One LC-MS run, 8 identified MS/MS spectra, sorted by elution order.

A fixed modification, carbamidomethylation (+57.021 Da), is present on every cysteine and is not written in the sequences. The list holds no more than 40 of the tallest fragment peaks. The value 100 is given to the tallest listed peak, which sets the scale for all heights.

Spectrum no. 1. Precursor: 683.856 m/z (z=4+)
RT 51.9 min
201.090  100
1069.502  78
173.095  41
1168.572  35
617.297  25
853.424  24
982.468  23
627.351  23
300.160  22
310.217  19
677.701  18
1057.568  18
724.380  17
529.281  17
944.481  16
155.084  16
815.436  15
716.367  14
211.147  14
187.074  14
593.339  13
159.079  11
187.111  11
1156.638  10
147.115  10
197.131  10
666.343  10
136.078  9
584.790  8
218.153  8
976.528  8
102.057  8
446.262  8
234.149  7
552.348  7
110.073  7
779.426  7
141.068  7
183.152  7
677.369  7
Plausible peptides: {"GELTEQHLVEFDSQLQVLHPQER": 0.90}
Calculated mass: 2731.3566 Da
Intensity explained: 13%
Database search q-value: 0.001
Precursor neutral mass: 2731.395 Da
Matched peaks:
201.090  100 (unknown)
1069.502  78 (unknown)
173.095  41 (unknown)
1168.572  35 (unknown)
617.297  25 (unknown)
853.424  24 (unknown)
982.468  23 (unknown)
627.351  23 (unknown)
300.160  22 (b3)
310.217  19 (unknown)
677.701  18 (unknown)
1057.568  18 (unknown)
724.380  17 (unknown)
529.281  17 (y4)
944.481  16 (unknown)
155.084  16 (unknown)
815.436  15 (unknown)
716.367  14 (unknown)
211.147  14 (unknown)
187.074  14 (b2)
593.339  13 (unknown)
159.079  11 (a2)
187.111  11 (unknown)
1156.638  10 (unknown)
147.115  10 (unknown)
197.131  10 (unknown)
666.343  10 (y5)
136.078  9 (unknown)
584.790  8 (unknown)
218.153  8 (unknown)
976.528  8 (unknown)
102.057  8 (immonium E)
446.262  8 (unknown)
234.149  7 (unknown)
552.348  7 (unknown)
110.073  7 (immonium H)
779.426  7 (y6)
141.068  7 (unknown)
183.152  7 (unknown)
677.369  7 (unknown)
Probable second peptide in the scan: IPVLEVVPEESR, charge 2, m/z 683.89; its peaks: 211.15 = b2, 310.22 = b3, 552.35 = b5, 617.30 = y5, 716.37 = y6, 815.44 = y7, 944.48 = y8, 1057.57 = y9, 1156.64 = y10

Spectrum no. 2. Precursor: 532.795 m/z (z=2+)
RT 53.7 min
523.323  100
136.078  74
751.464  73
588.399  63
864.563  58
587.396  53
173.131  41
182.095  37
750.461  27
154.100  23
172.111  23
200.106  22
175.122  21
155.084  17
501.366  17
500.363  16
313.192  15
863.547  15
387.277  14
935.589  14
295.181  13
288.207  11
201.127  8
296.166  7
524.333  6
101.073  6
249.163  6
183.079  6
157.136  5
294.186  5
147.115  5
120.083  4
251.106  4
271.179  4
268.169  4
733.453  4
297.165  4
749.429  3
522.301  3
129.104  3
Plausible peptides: {"SLDNIDLFK": 0.90}
Calculated mass: 1063.5550 Da
Intensity explained: 9%
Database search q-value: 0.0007
Precursor neutral mass: 1063.575 Da
Matched peaks:
523.323  100 (unknown)
136.078  74 (unknown)
751.464  73 (unknown)
588.399  63 (unknown)
864.563  58 (unknown)
587.396  53 (unknown)
173.131  41 (a2)
182.095  37 (unknown)
750.461  27 (unknown)
154.100  23 (unknown)
172.111  23 (unknown)
200.106  22 (unknown)
175.122  21 (unknown)
155.084  17 (unknown)
501.366  17 (unknown)
500.363  16 (unknown)
313.192  15 (unknown)
863.547  15 (unknown)
387.277  14 (unknown)
935.589  14 (unknown)
295.181  13 (unknown)
288.207  11 (unknown)
201.127  8 (b2)
296.166  7 (unknown)
524.333  6 (unknown)
101.073  6 (unknown)
249.163  6 (unknown)
183.079  6 (unknown)
157.136  5 (unknown)
294.186  5 (y2)
147.115  5 (y1)
120.083  4 (immonium F)
251.106  4 (unknown)
271.179  4 (unknown)
268.169  4 (unknown)
733.453  4 (unknown)
297.165  4 (unknown)
749.429  3 (y6)
522.301  3 (y4)
129.104  3 (y1-H2O)
Probable second peptide in the scan: QALYSLVLR, charge 2, m/z 531.83; its peaks: 175.12 = y1, 200.11 = b2, 288.21 = y2, 313.19 = b3, 387.28 = y3, 500.36 = y4, 587.40 = y5, 750.46 = y6, 863.55 = y7

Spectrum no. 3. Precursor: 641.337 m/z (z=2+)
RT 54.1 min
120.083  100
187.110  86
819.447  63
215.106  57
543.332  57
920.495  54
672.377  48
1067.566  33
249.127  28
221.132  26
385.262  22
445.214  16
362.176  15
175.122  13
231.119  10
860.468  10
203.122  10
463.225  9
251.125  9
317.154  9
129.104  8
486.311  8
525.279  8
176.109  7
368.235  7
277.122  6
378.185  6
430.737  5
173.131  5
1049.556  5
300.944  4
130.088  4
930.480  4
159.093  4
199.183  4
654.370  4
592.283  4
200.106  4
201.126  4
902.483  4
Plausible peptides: {"DVFTFEGTPIR": 0.99}
Calculated mass: 1280.6401 Da
Intensity explained: 86%
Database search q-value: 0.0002
Precursor neutral mass: 1280.659 Da
Matched peaks:
120.083  100 (immonium F)
187.110  86 (a2)
819.447  63 (y7)
215.106  57 (b2)
543.332  57 (y5)
920.495  54 (y8)
672.377  48 (y6)
1067.566  33 (y9)
249.127  28 (internal-FT)
221.132  26 (internal-FT-CO)
385.262  22 (y3)
445.214  16 (b4-H2O)
362.176  15 (b3)
175.122  13 (y1)
231.119  10 (unknown)
860.468  10 (unknown)
203.122  10 (unknown)
463.225  9 (b4)
251.125  9 (unknown)
317.154  9 (unknown)
129.104  8 (unknown)
486.311  8 (y4)
525.279  8 (y9-H2O++)
176.109  7 (unknown)
368.235  7 (y3-NH3)
277.122  6 (internal-FE)
378.185  6 (unknown)
430.737  5 (unknown)
173.131  5 (unknown)
1049.556  5 (y9-H2O)
300.944  4 (unknown)
130.088  4 (unknown)
930.480  4 (unknown)
159.093  4 (unknown)
199.183  4 (unknown)
654.370  4 (y6-H2O)
592.283  4 (b5-H2O)
200.106  4 (unknown)
201.126  4 (unknown)
902.483  4 (y8-H2O)

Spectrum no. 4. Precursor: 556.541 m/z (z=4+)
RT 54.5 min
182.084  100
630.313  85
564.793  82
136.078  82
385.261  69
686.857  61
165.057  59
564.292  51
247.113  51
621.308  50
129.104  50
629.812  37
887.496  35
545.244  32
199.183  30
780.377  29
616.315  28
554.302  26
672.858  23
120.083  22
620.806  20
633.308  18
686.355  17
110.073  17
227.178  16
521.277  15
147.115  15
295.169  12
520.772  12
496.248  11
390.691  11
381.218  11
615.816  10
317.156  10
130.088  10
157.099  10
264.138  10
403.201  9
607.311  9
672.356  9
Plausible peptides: {"QYGVDPEKASLAAIFHDYAK": 0.90}
Calculated mass: 2222.1008 Da
Intensity explained: 28%
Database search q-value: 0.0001
Precursor neutral mass: 2222.135 Da
Matched peaks:
182.084  100 (unknown)
630.313  85 (unknown)
564.793  82 (unknown)
136.078  82 (immonium Y)
385.261  69 (unknown)
686.857  61 (unknown)
165.057  59 (unknown)
564.292  51 (unknown)
247.113  51 (unknown)
621.308  50 (unknown)
129.104  50 (y1-H2O)
629.812  37 (unknown)
887.496  35 (unknown)
545.244  32 (b5-H2O)
199.183  30 (unknown)
780.377  29 (y6)
616.315  28 (unknown)
554.302  26 (y15+++)
672.858  23 (unknown)
120.083  22 (immonium F)
620.806  20 (unknown)
633.308  18 (y5)
686.355  17 (unknown)
110.073  17 (immonium H)
227.178  16 (unknown)
521.277  15 (unknown)
147.115  15 (y1)
295.169  12 (unknown)
520.772  12 (unknown)
496.248  11 (y4)
390.691  11 (y6++)
381.218  11 (y3)
615.816  10 (unknown)
317.156  10 (y5++)
130.088  10 (y1-NH3)
157.099  10 (unknown)
264.138  10 (a2)
403.201  9 (unknown)
607.311  9 (unknown)
672.356  9 (unknown)

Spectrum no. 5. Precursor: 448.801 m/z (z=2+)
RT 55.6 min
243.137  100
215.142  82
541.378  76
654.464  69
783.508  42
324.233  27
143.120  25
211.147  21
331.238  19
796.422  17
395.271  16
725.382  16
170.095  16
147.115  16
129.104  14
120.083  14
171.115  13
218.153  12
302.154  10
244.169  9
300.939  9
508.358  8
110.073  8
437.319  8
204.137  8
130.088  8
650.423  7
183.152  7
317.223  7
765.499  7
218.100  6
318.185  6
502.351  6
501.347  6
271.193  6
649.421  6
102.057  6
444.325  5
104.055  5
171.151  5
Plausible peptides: {"IELPLLAK": 0.99}
Calculated mass: 895.5743 Da
Intensity explained: 72%
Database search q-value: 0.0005
Precursor neutral mass: 895.587 Da
Matched peaks:
243.137  100 (b2)
215.142  82 (a2)
541.378  76 (y5)
654.464  69 (y6)
783.508  42 (y7)
324.233  27 (internal-LPL)
143.120  25 (unknown)
211.147  21 (internal-LP)
331.238  19 (y3)
796.422  17 (unknown)
395.271  16 (internal-PLLA)
725.382  16 (unknown)
170.095  16 (unknown)
147.115  16 (y1)
129.104  14 (y1-H2O)
120.083  14 (unknown)
171.115  13 (unknown)
218.153  12 (y2)
302.154  10 (unknown)
244.169  9 (unknown)
300.939  9 (unknown)
508.358  8 (unknown)
110.073  8 (unknown)
437.319  8 (internal-LPLL)
204.137  8 (unknown)
130.088  8 (y1-NH3)
650.423  7 (unknown)
183.152  7 (internal-LP-CO)
317.223  7 (unknown)
765.499  7 (y7-H2O)
218.100  6 (unknown)
318.185  6 (unknown)
502.351  6 (unknown)
501.347  6 (unknown)
271.193  6 (y5++)
649.421  6 (unknown)
102.057  6 (immonium E)
444.325  5 (y4)
104.055  5 (unknown)
171.151  5 (unknown)

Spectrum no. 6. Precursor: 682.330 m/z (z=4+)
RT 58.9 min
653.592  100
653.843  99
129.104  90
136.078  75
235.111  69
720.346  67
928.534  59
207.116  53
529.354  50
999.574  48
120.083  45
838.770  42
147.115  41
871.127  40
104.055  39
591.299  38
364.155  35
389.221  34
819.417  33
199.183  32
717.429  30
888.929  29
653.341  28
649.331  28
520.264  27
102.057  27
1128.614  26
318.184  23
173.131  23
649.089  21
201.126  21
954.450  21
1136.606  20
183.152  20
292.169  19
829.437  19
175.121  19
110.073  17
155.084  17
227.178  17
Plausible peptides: {"KYPMDIEQWDKVNEMVEAMAGNK": 0.90}
Calculated mass: 2725.2550 Da
Intensity explained: 36%
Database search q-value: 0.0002
Precursor neutral mass: 2725.291 Da
Matched peaks:
653.592  100 (unknown)
653.843  99 (unknown)
129.104  90 (y1-H2O)
136.078  75 (immonium Y)
235.111  69 (unknown)
720.346  67 (y7)
928.534  59 (unknown)
207.116  53 (unknown)
529.354  50 (unknown)
999.574  48 (unknown)
120.083  45 (unknown)
838.770  42 (unknown)
147.115  41 (y1)
871.127  40 (unknown)
104.055  39 (immonium M)
591.299  38 (y6)
364.155  35 (unknown)
389.221  34 (b3)
819.417  33 (y8)
199.183  32 (unknown)
717.429  30 (unknown)
888.929  29 (b14++)
653.341  28 (unknown)
649.331  28 (unknown)
520.264  27 (b4)
102.057  27 (immonium E)
1128.614  26 (unknown)
318.184  23 (y3)
173.131  23 (unknown)
649.089  21 (unknown)
201.126  21 (unknown)
954.450  21 (b15++)
1136.606  20 (unknown)
183.152  20 (unknown)
292.169  19 (b2)
829.437  19 (unknown)
175.121  19 (unknown)
110.073  17 (unknown)
155.084  17 (unknown)
227.178  17 (unknown)

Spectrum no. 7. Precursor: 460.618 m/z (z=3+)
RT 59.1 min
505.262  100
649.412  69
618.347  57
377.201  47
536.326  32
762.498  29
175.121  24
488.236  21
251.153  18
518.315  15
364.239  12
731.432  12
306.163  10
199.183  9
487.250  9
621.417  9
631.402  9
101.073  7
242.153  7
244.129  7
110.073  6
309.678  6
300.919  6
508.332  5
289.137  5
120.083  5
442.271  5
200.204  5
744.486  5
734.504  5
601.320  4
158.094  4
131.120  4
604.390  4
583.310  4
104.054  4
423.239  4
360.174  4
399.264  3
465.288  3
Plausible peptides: {"LHLTALLLQAMR": 0.98}
Calculated mass: 1378.8119 Da
Intensity explained: 92%
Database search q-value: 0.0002
Precursor neutral mass: 1378.832 Da
Matched peaks:
505.262  100 (y4)
649.412  69 (b6)
618.347  57 (y5)
377.201  47 (y3)
536.326  32 (b5)
762.498  29 (b7)
175.121  24 (y1)
488.236  21 (y4-NH3)
251.153  18 (b2)
518.315  15 (b5-H2O)
364.239  12 (b3)
731.432  12 (y6)
306.163  10 (y2)
199.183  9 (unknown)
487.250  9 (y4-H2O)
621.417  9 (a6)
631.402  9 (b6-H2O)
101.073  7 (immonium Q)
242.153  7 (internal-LQ)
244.129  7 (unknown)
110.073  6 (immonium H)
309.678  6 (y5++)
300.919  6 (unknown)
508.332  5 (a5)
289.137  5 (y2-NH3)
120.083  5 (unknown)
442.271  5 (unknown)
200.204  5 (unknown)
744.486  5 (b7-H2O)
734.504  5 (a7)
601.320  4 (y5-NH3)
158.094  4 (y1-NH3)
131.120  4 (unknown)
604.390  4 (unknown)
583.310  4 (unknown)
104.054  4 (immonium M)
423.239  4 (internal-HLTA)
360.174  4 (y3-NH3)
399.264  3 (internal-LTAL)
465.288  3 (b4)

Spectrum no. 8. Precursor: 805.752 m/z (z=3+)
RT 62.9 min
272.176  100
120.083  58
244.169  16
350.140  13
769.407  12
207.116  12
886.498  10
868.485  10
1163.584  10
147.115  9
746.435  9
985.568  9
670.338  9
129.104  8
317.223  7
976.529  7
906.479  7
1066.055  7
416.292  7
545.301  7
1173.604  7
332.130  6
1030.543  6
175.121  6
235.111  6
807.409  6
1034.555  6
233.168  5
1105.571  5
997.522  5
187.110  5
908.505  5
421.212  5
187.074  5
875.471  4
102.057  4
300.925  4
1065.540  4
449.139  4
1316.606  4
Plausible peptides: {"DADAALHIVQEFETECAVVAVK": 0.90}
Calculated mass: 2414.1788 Da
Intensity explained: 34%
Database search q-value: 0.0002
Precursor neutral mass: 2414.234 Da
Matched peaks:
272.176  100 (unknown)
120.083  58 (immonium F)
244.169  16 (unknown)
350.140  13 (unknown)
769.407  12 (unknown)
207.116  12 (unknown)
886.498  10 (unknown)
868.485  10 (unknown)
1163.584  10 (b11)
147.115  9 (y1)
746.435  9 (y7)
985.568  9 (unknown)
670.338  9 (unknown)
129.104  8 (y1-H2O)
317.223  7 (y3)
976.529  7 (y9)
906.479  7 (b9)
1066.055  7 (unknown)
416.292  7 (y4)
545.301  7 (unknown)
1173.604  7 (unknown)
332.130  6 (unknown)
1030.543  6 (unknown)
175.121  6 (unknown)
235.111  6 (unknown)
807.409  6 (b8)
1034.555  6 (unknown)
233.168  5 (unknown)
1105.571  5 (y10)
997.522  5 (unknown)
187.110  5 (unknown)
908.505  5 (unknown)
421.212  5 (unknown)
187.074  5 (b2)
875.471  4 (y8)
102.057  4 (immonium E)
300.925  4 (unknown)
1065.540  4 (unknown)
449.139  4 (unknown)
1316.606  4 (unknown)
Probable second peptide in the scan: HTVFGQVVEGM[Oxidation]DLVDLISDVPK, charge 3, m/z 805.42; its peaks: 244.17 = y2, 545.30 = y5, 670.34 = b6, 769.41 = b7, 868.49 = b8, 886.50 = y8, 985.57 = y9, 997.52 = b9, 1316.61 = b12

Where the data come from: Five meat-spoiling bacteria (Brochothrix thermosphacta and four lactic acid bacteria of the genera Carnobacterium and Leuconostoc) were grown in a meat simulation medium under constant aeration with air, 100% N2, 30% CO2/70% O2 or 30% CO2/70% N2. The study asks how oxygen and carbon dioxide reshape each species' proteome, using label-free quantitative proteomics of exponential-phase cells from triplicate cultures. Sample details: material: bacterial cells; medium: meat simulation medium; time: exponential growth phase. Proteins were cut into peptides with trypsin. The instrument was Q Exactive HF-X, and the fragmentation method was HCD.